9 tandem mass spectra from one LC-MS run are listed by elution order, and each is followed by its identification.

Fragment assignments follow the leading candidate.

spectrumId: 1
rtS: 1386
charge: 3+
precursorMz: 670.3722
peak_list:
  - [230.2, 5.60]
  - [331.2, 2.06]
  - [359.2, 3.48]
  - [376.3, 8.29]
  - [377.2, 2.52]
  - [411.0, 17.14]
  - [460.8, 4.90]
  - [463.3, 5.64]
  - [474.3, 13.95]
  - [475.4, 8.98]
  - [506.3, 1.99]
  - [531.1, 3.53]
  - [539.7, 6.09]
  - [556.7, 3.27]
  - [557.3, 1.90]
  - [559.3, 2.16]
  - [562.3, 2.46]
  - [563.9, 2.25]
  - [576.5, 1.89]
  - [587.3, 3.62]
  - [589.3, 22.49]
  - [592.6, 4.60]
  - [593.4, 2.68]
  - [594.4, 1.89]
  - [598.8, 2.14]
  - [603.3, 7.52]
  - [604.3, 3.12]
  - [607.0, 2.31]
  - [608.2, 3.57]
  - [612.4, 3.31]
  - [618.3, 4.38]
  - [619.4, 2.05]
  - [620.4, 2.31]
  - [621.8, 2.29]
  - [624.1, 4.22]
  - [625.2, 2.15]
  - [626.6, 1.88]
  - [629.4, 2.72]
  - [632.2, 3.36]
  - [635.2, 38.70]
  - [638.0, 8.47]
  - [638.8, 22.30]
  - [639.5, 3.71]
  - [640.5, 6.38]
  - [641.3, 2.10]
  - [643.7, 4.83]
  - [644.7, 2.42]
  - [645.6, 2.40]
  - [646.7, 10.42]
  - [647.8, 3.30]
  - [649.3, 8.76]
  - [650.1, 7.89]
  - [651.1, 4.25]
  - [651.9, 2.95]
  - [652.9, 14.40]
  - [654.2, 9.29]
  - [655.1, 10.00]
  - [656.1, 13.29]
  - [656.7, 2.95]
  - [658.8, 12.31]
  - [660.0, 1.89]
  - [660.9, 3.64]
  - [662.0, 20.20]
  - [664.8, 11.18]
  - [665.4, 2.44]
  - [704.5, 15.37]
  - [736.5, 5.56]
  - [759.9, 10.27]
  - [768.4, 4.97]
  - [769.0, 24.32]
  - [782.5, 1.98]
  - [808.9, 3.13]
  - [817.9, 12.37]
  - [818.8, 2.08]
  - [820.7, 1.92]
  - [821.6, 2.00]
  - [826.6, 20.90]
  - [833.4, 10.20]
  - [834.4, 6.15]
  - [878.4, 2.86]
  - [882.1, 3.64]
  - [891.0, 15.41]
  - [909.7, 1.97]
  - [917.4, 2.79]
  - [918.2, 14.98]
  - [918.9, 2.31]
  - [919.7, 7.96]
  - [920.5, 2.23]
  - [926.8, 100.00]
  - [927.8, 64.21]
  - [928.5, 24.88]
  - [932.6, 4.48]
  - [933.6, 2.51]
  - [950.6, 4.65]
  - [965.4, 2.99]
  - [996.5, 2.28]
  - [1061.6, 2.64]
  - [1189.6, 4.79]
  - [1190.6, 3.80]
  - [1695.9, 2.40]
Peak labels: 331.2 [a1] | 359.2 [b1] | 376.3 [y1] | 377.2 [y1+i] | 411.0 [y3^2] | 474.3 [b2] | 539.7 [y5^2] | 589.3 [y6^2] | 603.3 [b3] | 604.3 [b3+i] | 638.8 [b9^2] | 664.8 [precursor-H2O^3] | 704.5 [b4] | 768.4 [y9^2] | 817.9 [b10^2] | 820.7 [y3] | 833.4 [b5] | 834.4 [b5+i] | 1189.6 [b8] | 1190.6 [b8+i]
Candidates, best first:
  [TMT6plex]-EDETEVQESK[TMT6plex]K[TMT6plex] (99%)
Precursor error: +0.7 ppm
Intensity explained: 22%
Cleavages seen: 9 of 10

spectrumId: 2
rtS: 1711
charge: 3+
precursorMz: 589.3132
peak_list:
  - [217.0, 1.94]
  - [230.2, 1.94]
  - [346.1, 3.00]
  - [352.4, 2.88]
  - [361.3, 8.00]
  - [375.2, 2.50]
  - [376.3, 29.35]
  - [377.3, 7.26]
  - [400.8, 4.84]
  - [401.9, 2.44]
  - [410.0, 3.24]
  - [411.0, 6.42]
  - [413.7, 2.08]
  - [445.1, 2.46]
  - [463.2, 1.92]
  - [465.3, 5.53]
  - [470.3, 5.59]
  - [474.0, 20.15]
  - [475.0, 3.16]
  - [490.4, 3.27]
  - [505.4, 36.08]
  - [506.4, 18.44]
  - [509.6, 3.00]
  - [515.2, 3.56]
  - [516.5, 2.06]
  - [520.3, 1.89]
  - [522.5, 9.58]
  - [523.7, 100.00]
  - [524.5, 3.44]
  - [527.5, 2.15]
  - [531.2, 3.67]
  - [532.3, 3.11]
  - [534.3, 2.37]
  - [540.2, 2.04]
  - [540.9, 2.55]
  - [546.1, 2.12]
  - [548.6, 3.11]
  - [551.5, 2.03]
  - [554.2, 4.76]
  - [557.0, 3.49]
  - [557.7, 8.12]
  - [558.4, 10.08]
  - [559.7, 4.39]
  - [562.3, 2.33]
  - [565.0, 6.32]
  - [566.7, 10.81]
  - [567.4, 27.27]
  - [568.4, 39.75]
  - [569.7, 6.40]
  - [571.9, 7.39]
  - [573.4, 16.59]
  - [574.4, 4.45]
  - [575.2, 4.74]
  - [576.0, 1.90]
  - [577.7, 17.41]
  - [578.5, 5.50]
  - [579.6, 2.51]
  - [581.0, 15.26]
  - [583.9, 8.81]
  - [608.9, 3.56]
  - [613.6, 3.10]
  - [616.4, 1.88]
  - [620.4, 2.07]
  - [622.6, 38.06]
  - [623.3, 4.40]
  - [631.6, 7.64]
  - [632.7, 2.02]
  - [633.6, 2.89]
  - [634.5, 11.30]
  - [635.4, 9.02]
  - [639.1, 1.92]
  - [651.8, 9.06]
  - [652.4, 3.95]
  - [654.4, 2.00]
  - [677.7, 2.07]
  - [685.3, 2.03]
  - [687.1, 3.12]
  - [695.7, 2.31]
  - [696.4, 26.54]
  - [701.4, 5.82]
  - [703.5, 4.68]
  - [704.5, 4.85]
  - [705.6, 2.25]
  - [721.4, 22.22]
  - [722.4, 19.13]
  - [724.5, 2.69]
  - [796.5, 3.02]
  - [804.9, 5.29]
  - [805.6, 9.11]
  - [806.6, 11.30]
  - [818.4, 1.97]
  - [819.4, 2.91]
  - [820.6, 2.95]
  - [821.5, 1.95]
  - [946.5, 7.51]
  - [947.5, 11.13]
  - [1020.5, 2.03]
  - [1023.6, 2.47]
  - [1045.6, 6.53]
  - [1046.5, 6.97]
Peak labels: 376.3 [y1] | 377.3 [y1+i] | 474.0 [b7^2] | 505.4 [y2] | 515.2 [b3] | 523.7 [b8^2] | 557.7 [b9-H2O^2] | 566.7 [b9^2] | 622.6 [b10-H2O^2] | 634.5 [y3] | 721.4 [y4] | 818.4 [b6] | 820.6 [y5] | 821.5 [y5+i] | 946.5 [b7] | 1045.6 [b8]
Candidates, best first:
  [TMT6plex]-VGESSEQVSEEK[TMT6plex] (99%)
Precursor error: +1.7 ppm
Intensity explained: 38%
Cleavages seen: 7 of 11

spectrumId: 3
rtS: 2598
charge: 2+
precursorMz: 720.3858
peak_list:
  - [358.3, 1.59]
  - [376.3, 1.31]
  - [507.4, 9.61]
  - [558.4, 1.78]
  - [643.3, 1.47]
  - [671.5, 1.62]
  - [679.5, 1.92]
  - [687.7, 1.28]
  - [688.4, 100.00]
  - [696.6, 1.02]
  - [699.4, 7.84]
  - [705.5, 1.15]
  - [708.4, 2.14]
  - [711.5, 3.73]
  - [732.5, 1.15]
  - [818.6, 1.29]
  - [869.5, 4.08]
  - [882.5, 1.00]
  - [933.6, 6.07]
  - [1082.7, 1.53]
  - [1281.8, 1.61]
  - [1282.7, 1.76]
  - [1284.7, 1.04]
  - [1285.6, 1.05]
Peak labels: 376.3 [y1] | 507.4 [y2] | 558.4 [b3] | 671.5 [b4] | 711.5 [precursor-H2O^2] | 933.6 [b6]
Candidates, best first:
  [TMT6plex]-QAEIM[Oxidation]DMK[TMT6plex] (90%)
Precursor error: +0.3 ppm
Intensity explained: 15%
Cleavages seen: 4 of 7

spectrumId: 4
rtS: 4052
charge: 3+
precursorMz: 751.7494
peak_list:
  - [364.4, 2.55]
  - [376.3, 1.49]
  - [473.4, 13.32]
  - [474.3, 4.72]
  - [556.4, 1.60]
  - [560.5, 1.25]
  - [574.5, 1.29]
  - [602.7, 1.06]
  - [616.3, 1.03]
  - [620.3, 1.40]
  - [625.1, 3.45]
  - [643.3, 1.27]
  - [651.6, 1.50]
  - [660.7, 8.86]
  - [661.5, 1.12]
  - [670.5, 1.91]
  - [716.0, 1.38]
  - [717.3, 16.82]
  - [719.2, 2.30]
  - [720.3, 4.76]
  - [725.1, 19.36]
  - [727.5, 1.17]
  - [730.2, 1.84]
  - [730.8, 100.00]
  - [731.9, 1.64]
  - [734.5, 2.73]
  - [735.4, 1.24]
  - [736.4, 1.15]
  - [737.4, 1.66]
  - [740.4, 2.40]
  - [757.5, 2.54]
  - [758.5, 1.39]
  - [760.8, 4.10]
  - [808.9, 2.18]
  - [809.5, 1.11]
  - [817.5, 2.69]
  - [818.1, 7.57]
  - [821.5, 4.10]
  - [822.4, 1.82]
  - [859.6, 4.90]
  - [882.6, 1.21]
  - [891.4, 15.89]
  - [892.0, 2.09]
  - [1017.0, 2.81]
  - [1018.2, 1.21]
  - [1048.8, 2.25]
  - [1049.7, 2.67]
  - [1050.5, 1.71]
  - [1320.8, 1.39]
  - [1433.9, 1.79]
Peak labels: 364.4 [b4^2] | 473.4 [y2] | 474.3 [y2+i] | 625.1 [b8^2] | 660.7 [b9^2] | 717.3 [b10^2 or y4-NH3] | 734.5 [y4] | 735.4 [y4+i] | 760.8 [b11^2] | 817.5 [b12^2] | 891.4 [b13^2]
Candidates, best first:
  [TMT6plex]-IIRDEQYTALSNM[Oxidation]PK[TMT6plex] (99%)
Precursor error: +1.0 ppm
Intensity explained: 28%
Cleavages seen: 6 of 14

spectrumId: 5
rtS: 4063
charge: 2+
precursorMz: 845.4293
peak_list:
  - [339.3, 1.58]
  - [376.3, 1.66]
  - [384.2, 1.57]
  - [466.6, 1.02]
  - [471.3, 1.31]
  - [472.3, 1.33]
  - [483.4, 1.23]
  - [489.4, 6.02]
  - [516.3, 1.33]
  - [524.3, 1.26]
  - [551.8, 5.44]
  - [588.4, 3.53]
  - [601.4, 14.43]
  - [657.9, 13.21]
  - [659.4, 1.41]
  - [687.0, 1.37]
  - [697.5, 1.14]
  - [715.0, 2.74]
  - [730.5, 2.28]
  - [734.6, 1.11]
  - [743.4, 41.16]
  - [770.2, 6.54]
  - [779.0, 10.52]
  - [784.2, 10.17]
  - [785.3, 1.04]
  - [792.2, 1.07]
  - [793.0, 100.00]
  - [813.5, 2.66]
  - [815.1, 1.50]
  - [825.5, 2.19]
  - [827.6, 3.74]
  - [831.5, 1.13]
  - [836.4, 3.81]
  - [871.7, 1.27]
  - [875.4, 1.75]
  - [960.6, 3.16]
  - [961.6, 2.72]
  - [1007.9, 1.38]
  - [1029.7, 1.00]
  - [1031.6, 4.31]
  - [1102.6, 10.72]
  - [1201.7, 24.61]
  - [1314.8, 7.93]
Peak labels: 376.3 [y4] | 489.4 [y5] | 588.4 [y6] | 730.5 [y8] | 813.5 [b5-H2O] | 831.5 [b5] | 836.4 [precursor-H2O^2] | 960.6 [b6] | 1031.6 [b7] | 1102.6 [b8] | 1201.7 [b9]
Candidates, best first:
  [TMT6plex]-EENTQEAAVLNGVS (90%)
Precursor error: +1.2 ppm
Intensity explained: 21%
Cleavages seen: 6 of 13

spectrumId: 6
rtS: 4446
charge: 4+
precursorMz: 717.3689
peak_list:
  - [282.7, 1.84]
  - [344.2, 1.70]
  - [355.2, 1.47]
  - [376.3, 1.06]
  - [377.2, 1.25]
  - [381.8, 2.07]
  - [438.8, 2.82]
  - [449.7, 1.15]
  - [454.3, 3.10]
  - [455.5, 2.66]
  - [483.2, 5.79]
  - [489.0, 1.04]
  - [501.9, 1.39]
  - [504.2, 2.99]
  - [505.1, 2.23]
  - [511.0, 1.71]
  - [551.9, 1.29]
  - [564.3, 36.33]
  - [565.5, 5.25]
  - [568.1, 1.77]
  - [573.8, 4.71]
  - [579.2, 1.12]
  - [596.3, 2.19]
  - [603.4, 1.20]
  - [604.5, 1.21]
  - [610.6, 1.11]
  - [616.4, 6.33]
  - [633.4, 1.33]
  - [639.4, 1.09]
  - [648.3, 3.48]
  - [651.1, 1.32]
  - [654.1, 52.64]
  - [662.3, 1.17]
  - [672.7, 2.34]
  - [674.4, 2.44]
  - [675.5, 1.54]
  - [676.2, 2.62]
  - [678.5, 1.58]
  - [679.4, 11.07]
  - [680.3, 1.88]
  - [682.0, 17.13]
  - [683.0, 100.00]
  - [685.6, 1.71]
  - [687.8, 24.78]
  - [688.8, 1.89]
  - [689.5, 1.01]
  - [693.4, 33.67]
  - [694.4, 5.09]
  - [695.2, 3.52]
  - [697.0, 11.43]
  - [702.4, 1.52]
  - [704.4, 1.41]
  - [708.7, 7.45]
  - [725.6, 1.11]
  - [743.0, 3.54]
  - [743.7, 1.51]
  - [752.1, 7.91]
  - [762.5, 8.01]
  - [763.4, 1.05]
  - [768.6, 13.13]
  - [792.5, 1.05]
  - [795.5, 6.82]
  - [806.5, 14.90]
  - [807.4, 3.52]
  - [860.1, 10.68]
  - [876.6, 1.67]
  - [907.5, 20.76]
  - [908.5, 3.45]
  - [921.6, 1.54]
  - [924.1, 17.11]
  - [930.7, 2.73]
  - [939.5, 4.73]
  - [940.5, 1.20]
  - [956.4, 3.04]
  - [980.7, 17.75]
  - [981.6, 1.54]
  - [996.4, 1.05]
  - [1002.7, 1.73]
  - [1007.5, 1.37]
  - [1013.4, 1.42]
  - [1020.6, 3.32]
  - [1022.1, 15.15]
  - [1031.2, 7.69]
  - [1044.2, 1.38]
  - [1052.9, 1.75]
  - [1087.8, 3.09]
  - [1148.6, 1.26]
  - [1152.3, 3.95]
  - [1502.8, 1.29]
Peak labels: 381.8 [b4^2] | 438.8 [b5^2] | 454.3 [y7^2] | 564.3 [y4] | 565.5 [y4+i] | 616.4 [b3-NH3] | 683.0 [b7^2] | 693.4 [y5] | 743.0 [y12-H2O^2] | 752.1 [y12^2] | 762.5 [b4] | 763.4 [b4+i] | 795.5 [b9^2] | 806.5 [y6] | 807.4 [y6+i] | 860.1 [b10^2] | 907.5 [y7] | 908.5 [y7+i] | 924.1 [b11^2] | 930.7 [y13^2] | 980.7 [b12^2] | 1020.6 [y8] | 1022.1 [b13-H2O^2] | 1031.2 [b13^2] | 1087.8 [b14^2] | 1152.3 [b15^2] | 1502.8 [y12]
Candidates, best first:
  [TMT6plex]-M[Oxidation]QQENMK[TMT6plex]PQEQLTLEPYER (99%)
Precursor error: +2.0 ppm
Intensity explained: 59%
Cleavages seen: 11 of 18

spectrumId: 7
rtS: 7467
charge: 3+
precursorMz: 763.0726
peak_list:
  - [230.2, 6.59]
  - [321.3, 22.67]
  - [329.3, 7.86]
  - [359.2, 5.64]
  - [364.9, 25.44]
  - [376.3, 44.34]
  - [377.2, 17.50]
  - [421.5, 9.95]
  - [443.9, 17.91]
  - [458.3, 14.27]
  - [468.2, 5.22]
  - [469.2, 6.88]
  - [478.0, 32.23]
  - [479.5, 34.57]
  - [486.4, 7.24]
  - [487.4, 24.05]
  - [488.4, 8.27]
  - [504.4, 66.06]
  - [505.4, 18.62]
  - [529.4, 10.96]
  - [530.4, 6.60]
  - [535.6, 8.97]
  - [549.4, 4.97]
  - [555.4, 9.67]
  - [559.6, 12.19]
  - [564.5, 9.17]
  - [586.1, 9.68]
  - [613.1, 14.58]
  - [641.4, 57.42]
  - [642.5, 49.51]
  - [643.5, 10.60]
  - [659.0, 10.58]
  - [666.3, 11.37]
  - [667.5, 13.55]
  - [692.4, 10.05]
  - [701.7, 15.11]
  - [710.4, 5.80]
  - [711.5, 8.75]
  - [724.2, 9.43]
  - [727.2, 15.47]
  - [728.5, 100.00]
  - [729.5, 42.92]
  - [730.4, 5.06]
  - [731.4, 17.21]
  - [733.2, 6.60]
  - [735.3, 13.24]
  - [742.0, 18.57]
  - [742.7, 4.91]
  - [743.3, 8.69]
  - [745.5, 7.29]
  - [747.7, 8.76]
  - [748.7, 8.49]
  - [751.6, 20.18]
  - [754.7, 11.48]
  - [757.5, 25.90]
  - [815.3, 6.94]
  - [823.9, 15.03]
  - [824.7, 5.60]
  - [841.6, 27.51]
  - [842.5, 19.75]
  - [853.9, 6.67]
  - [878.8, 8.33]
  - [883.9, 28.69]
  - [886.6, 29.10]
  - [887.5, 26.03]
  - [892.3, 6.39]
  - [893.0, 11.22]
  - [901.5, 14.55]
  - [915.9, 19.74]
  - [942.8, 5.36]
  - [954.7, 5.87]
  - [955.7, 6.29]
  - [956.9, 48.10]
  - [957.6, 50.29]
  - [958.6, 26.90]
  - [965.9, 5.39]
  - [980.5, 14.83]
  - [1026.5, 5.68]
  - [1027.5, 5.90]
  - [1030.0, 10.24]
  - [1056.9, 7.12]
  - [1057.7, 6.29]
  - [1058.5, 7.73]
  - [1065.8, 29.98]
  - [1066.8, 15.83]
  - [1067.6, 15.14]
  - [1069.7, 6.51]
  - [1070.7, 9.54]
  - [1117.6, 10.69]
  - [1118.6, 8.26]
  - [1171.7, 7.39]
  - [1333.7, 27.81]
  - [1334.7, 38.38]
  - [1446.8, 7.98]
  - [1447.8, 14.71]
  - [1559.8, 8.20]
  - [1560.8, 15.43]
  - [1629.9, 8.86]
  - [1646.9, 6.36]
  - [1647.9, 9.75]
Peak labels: 321.3 [y3^2] | 329.3 [b1] | 364.9 [y4^2] | 376.3 [y1] | 421.5 [y5^2] | 458.3 [b2] | 468.2 [y10^3] | 478.0 [y6^2] | 479.5 [b7^2] | 486.4 [y2-H2O] | 504.4 [y2] | 505.4 [y2+i] | 529.4 [b3] | 535.6 [y7^2] | 549.4 [y12^3] | 559.6 [b8^2] | 586.1 [y8^2] | 641.4 [y3] | 666.3 [y9^2] | 667.5 [b10^2] | 692.4 [y10-H2O^2] | 701.7 [y10^2] | 710.4 [y4-H2O] | 711.5 [y4-NH3] | 724.2 [b11^2] | 728.5 [y4] | 729.5 [y4+i] | 757.5 [b5] | 823.9 [b13^2 or y12^2] | 841.6 [y5] | 886.6 [b6] | 915.9 [y14^2] | 954.7 [y6] | 956.9 [b15^2] | 957.6 [b7] | 958.6 [b7+i] | 1069.7 [y7] | 1117.6 [b8] | 1118.6 [b8+i] | 1333.7 [b10] | 1446.8 [b11] | 1559.8 [b12] | 1646.9 [b13]
Candidates, best first:
  [TMT6plex]-VEALDEAC[Carbamidomethyl]TDLLSHQK[TMT6plex] (99%)
Precursor error: +1.2 ppm
Intensity explained: 57%
Cleavages seen: 15 of 15

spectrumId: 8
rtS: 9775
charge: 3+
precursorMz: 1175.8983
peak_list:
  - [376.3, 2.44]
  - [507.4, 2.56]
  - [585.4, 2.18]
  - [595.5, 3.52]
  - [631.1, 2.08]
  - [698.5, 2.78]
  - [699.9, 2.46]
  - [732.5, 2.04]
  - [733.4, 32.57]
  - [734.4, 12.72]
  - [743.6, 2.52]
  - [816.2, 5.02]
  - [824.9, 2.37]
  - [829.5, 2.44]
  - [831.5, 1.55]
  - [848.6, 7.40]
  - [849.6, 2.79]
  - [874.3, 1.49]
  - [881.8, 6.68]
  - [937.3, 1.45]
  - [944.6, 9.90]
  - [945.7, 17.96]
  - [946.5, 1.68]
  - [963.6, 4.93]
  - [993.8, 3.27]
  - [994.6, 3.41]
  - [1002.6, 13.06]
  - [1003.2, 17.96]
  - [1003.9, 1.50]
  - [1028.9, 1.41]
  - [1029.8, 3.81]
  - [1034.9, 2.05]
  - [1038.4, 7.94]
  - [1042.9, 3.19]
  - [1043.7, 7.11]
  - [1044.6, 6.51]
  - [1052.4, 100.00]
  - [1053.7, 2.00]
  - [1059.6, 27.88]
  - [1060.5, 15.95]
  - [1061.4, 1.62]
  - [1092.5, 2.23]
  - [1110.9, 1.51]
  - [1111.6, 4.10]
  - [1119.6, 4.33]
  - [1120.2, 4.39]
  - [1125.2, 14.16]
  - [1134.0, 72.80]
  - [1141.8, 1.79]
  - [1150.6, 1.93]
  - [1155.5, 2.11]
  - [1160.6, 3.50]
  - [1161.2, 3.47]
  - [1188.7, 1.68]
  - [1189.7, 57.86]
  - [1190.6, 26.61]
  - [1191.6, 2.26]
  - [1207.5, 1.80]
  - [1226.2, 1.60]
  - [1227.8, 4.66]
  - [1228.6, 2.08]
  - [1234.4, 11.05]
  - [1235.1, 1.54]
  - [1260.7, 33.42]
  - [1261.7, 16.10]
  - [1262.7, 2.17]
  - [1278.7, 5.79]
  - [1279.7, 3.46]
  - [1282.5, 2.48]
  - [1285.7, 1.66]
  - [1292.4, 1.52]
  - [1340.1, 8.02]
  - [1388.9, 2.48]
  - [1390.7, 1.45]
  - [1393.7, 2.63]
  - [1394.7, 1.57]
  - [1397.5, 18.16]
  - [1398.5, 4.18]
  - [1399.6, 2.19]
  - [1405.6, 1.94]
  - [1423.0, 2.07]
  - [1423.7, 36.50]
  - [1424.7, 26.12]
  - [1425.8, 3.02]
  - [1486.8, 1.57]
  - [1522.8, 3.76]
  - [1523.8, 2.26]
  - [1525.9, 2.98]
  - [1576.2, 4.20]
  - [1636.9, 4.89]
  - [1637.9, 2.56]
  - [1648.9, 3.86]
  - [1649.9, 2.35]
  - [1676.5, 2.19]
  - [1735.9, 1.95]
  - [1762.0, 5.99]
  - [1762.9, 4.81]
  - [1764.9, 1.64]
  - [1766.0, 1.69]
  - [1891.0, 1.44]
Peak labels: 376.3 [y1] | 507.4 [y2] | 585.4 [b3] | 595.5 [y8^2] | 698.5 [b4] | 699.9 [b11^2] | 733.4 [y4] | 734.4 [y4+i] | 743.6 [b12^2] | 824.9 [b13^2] | 829.5 [b5] | 848.6 [y5] | 849.6 [y5+i] | 944.6 [b6] | 945.7 [b15^2] | 963.6 [y6] | 1002.6 [b16^2] | 1052.4 [b17^2] | 1059.6 [b7] | 1060.5 [b7+i] | 1092.5 [y7] | 1134.0 [b18^2] | 1189.7 [y8] | 1190.6 [y8+i] | 1227.8 [b9] | 1228.6 [b9+i] | 1234.4 [y20^2] | 1260.7 [y9] | 1261.7 [y9+i] | 1340.1 [b22^2 or y22-H2O^2] | 1397.5 [b23^2] | 1423.7 [y10] | 1424.7 [y10+i] | 1522.8 [y11] | 1523.8 [y11+i] | 1636.9 [y12] | 1637.9 [y12+i] | 1648.9 [b13] | 1649.9 [b13+i] | 1762.0 [b14] | 1762.9 [b14+i] | 1764.9 [y13] | 1766.0 [y13+i]
Candidates, best first:
  [TMT6plex]-AHFIMDDPAGNSYLQNVYAPEDDPEMK[TMT6plex] (99%)
Precursor error: +2.7 ppm
Intensity explained: 77%
Cleavages seen: 21 of 26

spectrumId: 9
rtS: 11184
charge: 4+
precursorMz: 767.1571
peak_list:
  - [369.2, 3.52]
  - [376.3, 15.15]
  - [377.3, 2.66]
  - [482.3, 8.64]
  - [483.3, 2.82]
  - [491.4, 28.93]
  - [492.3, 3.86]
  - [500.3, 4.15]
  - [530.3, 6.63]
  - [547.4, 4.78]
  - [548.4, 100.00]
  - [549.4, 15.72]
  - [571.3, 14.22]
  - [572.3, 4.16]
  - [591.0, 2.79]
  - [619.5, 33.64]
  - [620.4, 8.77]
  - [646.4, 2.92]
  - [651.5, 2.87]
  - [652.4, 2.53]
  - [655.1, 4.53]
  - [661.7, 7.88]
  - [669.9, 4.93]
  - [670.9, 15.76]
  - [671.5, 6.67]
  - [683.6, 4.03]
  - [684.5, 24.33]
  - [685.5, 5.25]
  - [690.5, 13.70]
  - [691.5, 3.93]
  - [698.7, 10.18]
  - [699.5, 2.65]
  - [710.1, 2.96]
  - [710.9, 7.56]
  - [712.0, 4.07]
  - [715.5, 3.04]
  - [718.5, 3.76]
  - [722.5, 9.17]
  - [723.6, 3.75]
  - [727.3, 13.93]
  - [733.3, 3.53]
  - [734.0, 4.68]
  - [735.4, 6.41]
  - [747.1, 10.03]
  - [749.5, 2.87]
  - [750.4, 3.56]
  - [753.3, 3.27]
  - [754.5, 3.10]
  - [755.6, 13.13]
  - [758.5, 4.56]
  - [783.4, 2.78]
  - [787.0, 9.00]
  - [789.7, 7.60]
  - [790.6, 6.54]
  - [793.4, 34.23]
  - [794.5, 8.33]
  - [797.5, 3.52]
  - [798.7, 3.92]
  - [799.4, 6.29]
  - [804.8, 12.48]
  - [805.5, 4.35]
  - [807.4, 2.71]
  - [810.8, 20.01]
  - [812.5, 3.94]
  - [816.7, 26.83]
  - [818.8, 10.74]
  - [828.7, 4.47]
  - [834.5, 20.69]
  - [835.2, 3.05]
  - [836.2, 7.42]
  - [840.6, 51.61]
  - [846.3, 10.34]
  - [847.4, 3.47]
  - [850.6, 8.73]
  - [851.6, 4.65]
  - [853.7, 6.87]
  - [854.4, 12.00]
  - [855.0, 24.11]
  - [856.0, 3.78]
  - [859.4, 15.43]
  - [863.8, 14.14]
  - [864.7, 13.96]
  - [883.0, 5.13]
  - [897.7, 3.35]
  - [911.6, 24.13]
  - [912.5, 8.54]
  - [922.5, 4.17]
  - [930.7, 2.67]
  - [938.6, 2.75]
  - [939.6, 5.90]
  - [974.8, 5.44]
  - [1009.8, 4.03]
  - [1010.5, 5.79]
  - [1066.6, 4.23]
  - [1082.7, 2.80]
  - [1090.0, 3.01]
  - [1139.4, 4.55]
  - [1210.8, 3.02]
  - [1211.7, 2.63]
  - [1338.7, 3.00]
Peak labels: 369.2 [b4-H2O] | 376.3 [y1] | 377.3 [y1+i] | 482.3 [b5-H2O] | 483.3 [b5-H2O+i] | 491.4 [y2] | 492.3 [y2+i] | 500.3 [b5] | 530.3 [y3-H2O] | 548.4 [y3] | 549.4 [y3+i] | 571.3 [b6] | 572.3 [b6+i] | 619.5 [y4] | 620.4 [y4+i] | 670.9 [y13^2] | 684.5 [b7] | 685.5 [b7+i] | 690.5 [y5] | 691.5 [y5+i] | 727.3 [b15^2] | 755.6 [b16^2] | 812.5 [b8] | 854.4 [b18-H2O^2] | 863.8 [b18^2] | 911.6 [b9] | 912.5 [b9+i] | 1082.7 [b11] | 1210.8 [b12] | 1211.7 [b12+i] | 1338.7 [b13]
Candidates, best first:
  [Acetyl]-ATATIALQVNGQQGGGSEPAAAAAVVAAGDK[TMT6plex] (99%)
Precursor error: +0.0 ppm
Intensity explained: 44%
Cleavages seen: 16 of 30

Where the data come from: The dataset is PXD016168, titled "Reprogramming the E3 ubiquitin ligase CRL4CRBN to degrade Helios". Sample organism: Homo sapiens. Conditions of this sample: run type: fraction series; strain: Jurkat; material: cells; health: T-cell acute lymphoblastic leukemia cell line; time: 4 hours; tmt channels: vehicle (DMSO) x3, ALV1 1 µM, ALV2 1 µM; fraction: 11. Protein cleavage by trypsin. Fragmentation by CID; spectra measured on Orbitrap Fusion Lumos. Expect fragment mass errors of up to 0.5 m/z.